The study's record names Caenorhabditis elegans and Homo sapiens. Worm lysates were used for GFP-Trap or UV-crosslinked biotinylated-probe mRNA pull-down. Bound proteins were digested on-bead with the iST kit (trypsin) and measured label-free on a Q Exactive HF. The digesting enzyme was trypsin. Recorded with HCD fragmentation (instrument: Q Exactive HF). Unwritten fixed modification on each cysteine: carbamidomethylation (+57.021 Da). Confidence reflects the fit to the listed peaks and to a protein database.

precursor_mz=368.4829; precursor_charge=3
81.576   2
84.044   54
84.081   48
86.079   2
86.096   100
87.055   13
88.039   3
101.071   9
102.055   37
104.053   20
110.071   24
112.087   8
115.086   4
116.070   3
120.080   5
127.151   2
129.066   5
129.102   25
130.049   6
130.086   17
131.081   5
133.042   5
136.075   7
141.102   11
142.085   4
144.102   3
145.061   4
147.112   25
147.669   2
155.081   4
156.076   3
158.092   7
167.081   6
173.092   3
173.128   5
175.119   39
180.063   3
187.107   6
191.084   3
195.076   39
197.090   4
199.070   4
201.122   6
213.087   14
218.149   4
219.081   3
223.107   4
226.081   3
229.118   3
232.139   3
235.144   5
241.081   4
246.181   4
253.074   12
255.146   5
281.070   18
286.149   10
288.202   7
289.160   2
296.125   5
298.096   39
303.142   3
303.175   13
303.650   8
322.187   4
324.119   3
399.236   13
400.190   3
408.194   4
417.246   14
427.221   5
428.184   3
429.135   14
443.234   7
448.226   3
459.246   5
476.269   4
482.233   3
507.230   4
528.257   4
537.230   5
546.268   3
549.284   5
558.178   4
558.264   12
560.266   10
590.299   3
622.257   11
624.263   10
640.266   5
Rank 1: CHMEENQR
Conf.: 0.95
Monoisotopic mass: 1102.4284 Da
Share of listed intensity explained: 34%
Bond coverage: 5 of 7
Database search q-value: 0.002
Protein's organism: Homo sapiens
Measured neutral mass: 1102.427 Da
Stretches of unproven order: C1-H2, E5-N6
Annotation: [(84.04, "imm E-H2O"), (87.06, "imm N"), (101.07, "imm Q"), (102.06, "imm E"), (104.05, "imm M"), (110.07, "imm H"), (112.09, "imm R-NH3"), (133.04, "a1"), (158.09, "y1-NH3"), (175.12, "y1"), (286.15, "y2-NH3"), (298.10, "b2"), (303.18, "y2"), (400.19, "y3-NH3"), (429.14, "b3"), (528.26, "y4-H2O"), (546.27, "y4"), (558.18, "b4")]